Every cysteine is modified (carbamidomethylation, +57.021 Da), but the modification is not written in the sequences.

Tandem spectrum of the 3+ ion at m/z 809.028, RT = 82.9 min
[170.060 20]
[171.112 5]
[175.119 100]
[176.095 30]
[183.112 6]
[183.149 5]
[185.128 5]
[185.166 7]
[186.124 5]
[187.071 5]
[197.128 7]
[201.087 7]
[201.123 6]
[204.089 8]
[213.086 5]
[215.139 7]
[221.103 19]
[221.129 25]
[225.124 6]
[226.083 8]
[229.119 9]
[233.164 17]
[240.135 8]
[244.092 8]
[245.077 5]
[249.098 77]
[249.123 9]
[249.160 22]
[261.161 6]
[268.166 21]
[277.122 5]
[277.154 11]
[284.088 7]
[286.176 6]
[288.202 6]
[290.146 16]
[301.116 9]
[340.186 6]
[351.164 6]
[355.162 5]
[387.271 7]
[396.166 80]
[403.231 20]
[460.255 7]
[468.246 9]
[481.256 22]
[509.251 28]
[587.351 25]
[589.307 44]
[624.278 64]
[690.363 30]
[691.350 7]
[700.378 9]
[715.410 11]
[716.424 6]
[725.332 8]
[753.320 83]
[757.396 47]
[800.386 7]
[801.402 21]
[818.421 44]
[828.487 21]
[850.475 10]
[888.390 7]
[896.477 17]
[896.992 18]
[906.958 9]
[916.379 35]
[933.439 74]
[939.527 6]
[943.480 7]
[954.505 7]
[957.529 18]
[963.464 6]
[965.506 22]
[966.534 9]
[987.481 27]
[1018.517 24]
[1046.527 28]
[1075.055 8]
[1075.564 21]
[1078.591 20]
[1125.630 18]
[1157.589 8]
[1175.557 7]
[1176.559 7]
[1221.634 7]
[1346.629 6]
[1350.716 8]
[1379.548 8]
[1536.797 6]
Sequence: [Gln->pyro-Glu]-QHFIDEYYGNELDQTWLDR
Confidence in the match: high
Modified residues: cyclisation to pyroglutamate on the N-terminus
Formula: C110H149N27O36
Monoisotopic mass: 2424.0659 Da
Bonds covered: 16 of 18
Observed mass: 2424.062 Da
Stretches of unproven order: Q1-H2, G9-N10
Interpreted peaks:
175.119	y1
290.146	y2
403.231	y3
589.307	y4
690.363	y5
818.421	y6
933.439	y7
1046.527	y8
1175.557	y9
1346.629	y11
249.098	b2
396.166	b3
509.251	b4
624.278	b5
753.320	b6
916.379	b7
1379.548	b11
801.402	y6-17
221.103	a2
481.256	a4
888.390	a7
201.123	ID-28 internal
226.083	NE-18 internal
229.119	ID internal
233.164	FI-28 internal
244.092	NE internal
245.077	DE internal
261.161	FI internal
301.116	GNE internal
1176.559	y9 M+1

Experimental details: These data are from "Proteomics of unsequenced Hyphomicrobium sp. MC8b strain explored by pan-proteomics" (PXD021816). Biological source: Hyphomicrobium sp. MC8b. Recorded for this sample: strain: MC8b; material: cells; medium: mineral minimal medium; time: exponential phase; genome: PRJEB40967. Digested with trypsin. Instrument for these spectra: Q Exactive HF.